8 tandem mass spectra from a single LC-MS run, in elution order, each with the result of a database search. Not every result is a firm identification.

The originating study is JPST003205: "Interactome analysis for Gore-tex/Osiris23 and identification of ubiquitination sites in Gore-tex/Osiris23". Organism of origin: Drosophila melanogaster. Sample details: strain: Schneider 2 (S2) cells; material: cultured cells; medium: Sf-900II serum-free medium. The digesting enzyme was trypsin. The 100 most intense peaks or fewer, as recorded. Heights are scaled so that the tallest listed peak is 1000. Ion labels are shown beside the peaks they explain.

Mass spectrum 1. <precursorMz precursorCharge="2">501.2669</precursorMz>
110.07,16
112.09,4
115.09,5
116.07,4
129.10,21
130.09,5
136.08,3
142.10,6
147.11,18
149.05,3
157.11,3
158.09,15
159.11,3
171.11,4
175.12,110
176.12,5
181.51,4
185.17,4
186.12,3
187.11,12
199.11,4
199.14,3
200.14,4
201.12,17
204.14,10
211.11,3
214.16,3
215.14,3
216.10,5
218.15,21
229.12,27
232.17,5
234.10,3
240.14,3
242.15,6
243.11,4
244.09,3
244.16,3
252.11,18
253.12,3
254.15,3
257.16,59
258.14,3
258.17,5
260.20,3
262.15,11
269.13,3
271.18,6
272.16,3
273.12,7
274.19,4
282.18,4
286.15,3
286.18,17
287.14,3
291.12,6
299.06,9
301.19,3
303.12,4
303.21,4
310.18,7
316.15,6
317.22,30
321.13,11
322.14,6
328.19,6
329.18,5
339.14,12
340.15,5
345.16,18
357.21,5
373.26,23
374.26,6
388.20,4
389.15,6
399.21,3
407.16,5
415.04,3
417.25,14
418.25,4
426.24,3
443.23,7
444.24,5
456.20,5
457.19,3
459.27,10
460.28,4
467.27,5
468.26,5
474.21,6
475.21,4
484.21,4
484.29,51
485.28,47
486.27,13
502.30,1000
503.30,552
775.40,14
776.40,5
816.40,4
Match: unknown

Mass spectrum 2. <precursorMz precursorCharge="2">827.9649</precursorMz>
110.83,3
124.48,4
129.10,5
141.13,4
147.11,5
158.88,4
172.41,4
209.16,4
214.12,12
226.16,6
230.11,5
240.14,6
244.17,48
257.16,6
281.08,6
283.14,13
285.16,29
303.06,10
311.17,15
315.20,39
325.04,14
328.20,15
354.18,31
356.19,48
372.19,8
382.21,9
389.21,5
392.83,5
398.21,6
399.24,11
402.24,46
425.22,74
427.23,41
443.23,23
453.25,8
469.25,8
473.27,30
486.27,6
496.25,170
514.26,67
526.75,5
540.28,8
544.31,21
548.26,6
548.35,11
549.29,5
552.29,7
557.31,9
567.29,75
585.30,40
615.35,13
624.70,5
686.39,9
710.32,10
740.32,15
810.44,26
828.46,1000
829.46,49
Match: none found

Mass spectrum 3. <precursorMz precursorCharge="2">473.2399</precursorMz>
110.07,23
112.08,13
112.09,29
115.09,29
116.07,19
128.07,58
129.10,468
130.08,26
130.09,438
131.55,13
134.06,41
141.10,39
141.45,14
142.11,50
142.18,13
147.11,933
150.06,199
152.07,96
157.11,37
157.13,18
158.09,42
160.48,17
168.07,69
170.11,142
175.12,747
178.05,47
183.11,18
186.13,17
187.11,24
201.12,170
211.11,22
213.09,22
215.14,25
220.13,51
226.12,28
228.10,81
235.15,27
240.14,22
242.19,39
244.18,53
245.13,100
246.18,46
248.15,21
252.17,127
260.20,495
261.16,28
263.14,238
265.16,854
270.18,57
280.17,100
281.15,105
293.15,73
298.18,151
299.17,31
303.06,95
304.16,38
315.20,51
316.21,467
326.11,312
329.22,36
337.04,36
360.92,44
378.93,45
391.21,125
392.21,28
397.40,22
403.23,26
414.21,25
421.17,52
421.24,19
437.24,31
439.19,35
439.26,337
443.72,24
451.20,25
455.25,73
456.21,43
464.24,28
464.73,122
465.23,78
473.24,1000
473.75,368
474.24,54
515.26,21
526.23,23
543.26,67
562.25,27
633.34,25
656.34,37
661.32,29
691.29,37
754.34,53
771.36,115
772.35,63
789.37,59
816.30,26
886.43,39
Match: no reliable match

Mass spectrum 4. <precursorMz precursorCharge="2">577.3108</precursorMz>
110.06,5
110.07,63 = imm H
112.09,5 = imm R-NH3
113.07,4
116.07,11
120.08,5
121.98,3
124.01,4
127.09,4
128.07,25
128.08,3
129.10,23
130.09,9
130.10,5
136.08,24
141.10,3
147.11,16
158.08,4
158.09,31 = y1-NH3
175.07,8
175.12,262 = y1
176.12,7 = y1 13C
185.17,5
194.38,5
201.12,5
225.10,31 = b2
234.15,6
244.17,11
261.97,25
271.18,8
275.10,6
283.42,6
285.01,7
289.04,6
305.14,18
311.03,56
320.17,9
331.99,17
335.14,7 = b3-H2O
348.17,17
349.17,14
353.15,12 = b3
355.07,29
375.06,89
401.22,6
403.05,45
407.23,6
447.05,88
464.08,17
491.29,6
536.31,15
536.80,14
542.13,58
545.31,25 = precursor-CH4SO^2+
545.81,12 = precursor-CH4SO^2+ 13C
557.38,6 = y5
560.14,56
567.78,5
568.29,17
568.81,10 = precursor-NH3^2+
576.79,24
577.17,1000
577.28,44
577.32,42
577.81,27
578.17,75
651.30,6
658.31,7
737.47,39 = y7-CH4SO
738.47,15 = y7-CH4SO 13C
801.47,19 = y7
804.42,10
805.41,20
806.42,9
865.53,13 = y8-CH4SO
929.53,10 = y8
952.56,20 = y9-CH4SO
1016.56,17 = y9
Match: HSQPM[Oxidation]AVIVR, probability 65%

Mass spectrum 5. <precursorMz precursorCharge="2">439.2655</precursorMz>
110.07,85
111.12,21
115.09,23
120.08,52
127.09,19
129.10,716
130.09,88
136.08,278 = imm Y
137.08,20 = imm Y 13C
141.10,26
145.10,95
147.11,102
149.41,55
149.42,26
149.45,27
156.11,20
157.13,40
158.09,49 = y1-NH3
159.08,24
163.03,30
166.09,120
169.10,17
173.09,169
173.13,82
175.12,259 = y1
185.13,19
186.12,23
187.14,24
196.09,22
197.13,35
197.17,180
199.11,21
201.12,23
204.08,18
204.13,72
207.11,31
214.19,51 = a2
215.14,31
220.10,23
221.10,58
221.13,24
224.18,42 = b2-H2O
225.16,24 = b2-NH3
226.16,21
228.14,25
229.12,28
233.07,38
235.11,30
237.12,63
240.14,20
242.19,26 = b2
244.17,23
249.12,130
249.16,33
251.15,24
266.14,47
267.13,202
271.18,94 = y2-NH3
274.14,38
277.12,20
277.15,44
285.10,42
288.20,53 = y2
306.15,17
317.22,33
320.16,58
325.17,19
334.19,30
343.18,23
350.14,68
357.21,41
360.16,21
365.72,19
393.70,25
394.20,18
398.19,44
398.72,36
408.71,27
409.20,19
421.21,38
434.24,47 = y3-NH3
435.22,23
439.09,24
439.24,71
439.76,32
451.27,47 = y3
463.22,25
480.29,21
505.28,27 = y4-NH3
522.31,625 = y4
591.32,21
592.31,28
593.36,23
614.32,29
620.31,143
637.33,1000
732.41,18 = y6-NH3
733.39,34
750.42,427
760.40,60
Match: KINAYLR, probability 85%
Theoretical neutral mass: 876.5181 Da

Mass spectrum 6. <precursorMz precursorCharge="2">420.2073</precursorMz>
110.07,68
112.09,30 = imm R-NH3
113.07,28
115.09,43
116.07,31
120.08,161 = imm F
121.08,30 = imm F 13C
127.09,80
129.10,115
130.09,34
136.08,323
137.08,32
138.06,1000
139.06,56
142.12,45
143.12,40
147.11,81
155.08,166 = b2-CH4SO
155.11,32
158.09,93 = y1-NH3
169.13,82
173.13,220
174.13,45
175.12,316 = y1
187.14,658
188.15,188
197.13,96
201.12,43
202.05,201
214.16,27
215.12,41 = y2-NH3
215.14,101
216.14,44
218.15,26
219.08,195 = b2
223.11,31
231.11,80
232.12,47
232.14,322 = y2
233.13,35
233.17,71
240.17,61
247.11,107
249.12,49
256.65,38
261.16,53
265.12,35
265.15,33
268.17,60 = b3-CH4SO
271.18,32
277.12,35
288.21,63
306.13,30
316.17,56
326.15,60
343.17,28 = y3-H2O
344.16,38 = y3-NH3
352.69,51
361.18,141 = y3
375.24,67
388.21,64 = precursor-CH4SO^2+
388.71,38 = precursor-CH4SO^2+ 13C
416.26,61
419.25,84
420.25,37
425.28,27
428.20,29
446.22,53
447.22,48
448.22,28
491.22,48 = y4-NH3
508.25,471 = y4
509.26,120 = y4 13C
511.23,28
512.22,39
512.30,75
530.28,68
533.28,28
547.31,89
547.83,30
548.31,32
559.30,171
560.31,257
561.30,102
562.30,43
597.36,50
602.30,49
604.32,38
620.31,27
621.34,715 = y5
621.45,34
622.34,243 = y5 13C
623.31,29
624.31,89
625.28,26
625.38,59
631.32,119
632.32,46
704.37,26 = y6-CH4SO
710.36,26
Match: AM[Oxidation]LFEGR, probability 95%
Theoretical neutral mass: 838.4007 Da

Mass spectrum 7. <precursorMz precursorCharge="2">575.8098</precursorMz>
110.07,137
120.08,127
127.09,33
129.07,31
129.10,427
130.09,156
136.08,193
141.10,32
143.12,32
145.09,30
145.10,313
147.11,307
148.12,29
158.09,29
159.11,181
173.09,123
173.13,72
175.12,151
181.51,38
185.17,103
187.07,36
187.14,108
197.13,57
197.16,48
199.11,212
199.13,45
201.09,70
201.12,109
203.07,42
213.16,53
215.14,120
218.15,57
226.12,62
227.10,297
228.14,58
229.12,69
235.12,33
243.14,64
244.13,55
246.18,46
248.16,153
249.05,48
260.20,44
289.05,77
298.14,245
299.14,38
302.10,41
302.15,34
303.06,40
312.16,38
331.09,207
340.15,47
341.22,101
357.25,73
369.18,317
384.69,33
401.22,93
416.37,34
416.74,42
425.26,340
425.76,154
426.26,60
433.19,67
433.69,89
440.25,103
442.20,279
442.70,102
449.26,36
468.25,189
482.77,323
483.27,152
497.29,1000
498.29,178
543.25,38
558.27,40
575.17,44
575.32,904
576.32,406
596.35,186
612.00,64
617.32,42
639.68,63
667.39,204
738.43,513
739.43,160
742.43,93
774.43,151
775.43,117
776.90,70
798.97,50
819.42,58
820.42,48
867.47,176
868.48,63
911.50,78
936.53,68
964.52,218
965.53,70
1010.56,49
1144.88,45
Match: unidentified

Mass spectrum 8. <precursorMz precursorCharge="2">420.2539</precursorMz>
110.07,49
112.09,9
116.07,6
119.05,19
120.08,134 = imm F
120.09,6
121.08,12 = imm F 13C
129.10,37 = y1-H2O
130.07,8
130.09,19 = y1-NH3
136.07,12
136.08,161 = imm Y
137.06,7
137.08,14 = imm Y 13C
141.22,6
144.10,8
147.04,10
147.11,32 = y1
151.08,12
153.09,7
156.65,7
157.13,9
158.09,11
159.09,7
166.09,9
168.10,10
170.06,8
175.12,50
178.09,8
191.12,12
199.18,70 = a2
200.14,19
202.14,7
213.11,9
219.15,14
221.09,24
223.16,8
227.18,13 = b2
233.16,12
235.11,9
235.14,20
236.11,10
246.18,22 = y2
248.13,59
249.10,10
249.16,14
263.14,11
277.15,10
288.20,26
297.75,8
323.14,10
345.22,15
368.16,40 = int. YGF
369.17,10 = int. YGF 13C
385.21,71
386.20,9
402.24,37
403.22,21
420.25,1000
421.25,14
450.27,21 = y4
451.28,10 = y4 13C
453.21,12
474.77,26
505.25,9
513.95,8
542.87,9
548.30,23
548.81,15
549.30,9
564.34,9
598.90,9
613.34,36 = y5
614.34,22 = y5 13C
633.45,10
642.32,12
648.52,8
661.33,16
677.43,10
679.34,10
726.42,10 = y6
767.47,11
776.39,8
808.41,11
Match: LIYGFVK, probability 85%
Theoretical neutral mass: 838.4953 Da